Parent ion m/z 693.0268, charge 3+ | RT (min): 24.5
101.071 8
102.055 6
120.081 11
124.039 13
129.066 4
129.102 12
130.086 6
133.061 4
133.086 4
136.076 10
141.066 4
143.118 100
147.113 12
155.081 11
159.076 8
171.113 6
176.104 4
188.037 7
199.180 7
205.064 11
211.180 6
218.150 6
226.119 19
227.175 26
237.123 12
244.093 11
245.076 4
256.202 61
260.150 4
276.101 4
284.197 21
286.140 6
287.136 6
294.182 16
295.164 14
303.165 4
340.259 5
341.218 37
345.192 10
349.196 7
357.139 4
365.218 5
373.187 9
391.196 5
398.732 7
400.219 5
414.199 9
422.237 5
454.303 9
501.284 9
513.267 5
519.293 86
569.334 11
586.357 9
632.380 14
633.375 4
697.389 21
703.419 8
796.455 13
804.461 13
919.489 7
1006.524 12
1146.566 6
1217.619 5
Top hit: (+57.02)-IIGLDQVAGM(+15.99)SDTALPGAFK (fairly high, 90%)
Formula: C91H149N23O30S
Calculated mass: 2076.0561 Da
Share of listed intensity explained: 73%
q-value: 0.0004
From protein: Myosin-9 (PAL_GLEAN10015410, L5KG11)
Position in protein: 639-658
Taxon: Pteropus alecto
Residues whose order the peaks leave open: A8-M10
Annotated peaks:
a(1) 143.118
y(5) 519.293
a(2) 256.202
b(3) 341.218
b(6) 697.389
b(2) 284.197
internal PGA 226.119
y(2) 294.182
y(6) 632.380
y(8) 804.461
b(7) 796.455
y(1)-H2O 129.102
y(10) 1006.524
y(1) 147.113
internal DQ 244.093
b(5) 569.334
imm(F) 120.081
internal PG 155.081
internal GM(+15.99) 205.064
internal GLDQ 414.199
internal PGAF 373.187
b(4) 454.303
imm(Q) 101.071
y(7) 703.419
y(9) 919.489
b(1) 171.113
y(1)-NH3 130.086
internal GLD 286.140
y(3) 365.218
y(4) 422.237
y(13)-CH4SO 1217.619
internal AG 129.066
internal AGM(+15.99) 276.101
y(5)++ 260.150

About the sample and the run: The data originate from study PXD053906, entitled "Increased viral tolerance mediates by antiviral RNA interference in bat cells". The sample is from Pteropus alecto. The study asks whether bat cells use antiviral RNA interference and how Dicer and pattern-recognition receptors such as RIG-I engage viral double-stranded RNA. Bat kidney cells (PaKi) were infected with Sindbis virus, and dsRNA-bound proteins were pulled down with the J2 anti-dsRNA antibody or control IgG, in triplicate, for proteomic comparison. The protein sample was treated with trypsin for digestion. The spectra come from Q Exactive HF, and fragmentation was by HCD.